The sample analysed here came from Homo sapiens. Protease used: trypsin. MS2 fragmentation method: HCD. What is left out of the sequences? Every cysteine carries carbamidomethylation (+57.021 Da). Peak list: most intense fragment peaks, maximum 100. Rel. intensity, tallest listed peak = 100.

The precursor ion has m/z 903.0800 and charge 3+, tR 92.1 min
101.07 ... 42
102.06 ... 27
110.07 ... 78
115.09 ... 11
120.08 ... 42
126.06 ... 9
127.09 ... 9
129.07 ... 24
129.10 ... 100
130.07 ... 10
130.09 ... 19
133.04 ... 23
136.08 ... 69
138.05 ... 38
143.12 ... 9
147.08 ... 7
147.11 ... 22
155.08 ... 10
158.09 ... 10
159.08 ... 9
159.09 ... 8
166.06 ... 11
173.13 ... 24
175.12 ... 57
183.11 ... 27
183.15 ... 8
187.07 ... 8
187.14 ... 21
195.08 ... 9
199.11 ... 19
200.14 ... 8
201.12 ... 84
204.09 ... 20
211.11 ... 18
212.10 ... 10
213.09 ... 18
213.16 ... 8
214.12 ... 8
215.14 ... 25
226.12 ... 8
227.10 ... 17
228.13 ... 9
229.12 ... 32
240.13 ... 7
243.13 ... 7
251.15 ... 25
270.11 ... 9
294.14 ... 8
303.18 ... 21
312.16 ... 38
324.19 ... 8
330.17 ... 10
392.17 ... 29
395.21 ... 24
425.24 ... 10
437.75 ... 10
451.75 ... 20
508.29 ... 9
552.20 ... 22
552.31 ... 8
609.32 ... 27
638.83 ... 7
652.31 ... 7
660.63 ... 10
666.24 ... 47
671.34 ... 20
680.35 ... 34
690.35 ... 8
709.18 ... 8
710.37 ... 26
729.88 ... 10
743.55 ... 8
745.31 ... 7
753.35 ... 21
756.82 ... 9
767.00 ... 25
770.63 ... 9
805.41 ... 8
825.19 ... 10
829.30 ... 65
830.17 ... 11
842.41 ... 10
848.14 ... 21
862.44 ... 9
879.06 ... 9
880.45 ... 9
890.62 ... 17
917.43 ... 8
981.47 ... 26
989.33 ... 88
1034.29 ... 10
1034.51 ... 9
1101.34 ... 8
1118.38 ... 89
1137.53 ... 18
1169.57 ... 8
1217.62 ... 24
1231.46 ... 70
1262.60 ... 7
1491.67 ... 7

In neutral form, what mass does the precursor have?
Neutral mass = 3 × (m/z − 1.00728) = 2706.218 Da.

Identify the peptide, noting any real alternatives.
EVTLHKDGPLGETVLECYNCGCR, 0.99

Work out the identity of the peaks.
1118.38,y8
989.33,y7
201.12,a2
110.07,imm(H)
1231.46,y9
136.08,imm(Y)
829.30,y6
175.12,y1
666.24,y5
312.16,b3-H2O
680.35,b13-H2O 2+
229.12,b2
392.17,y3
102.06,a1
215.14,int(TL)
251.15,int(LH)
133.04,imm(C(cam))
552.20,y4
187.14,int(TL-CO)
211.11,b2-H2O
155.08,int(GP)
425.24,b4-H2O
729.88,b14-H2O 2+
158.09,y1-NH3
330.17,b3
270.11,int(DGP)
127.09,int(GP-CO)
159.08,int(GE-CO)
880.45,b8
862.44,b8-H2O
213.16,int(VL)
187.07,int(GE)
1101.34,y8-NH3
805.41,b7-H2O
243.13,int(LE)
638.83,b12 2+

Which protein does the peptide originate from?
Regulator of nonsense transcripts 1 (UPF1, Q92900), residues 167 to 189.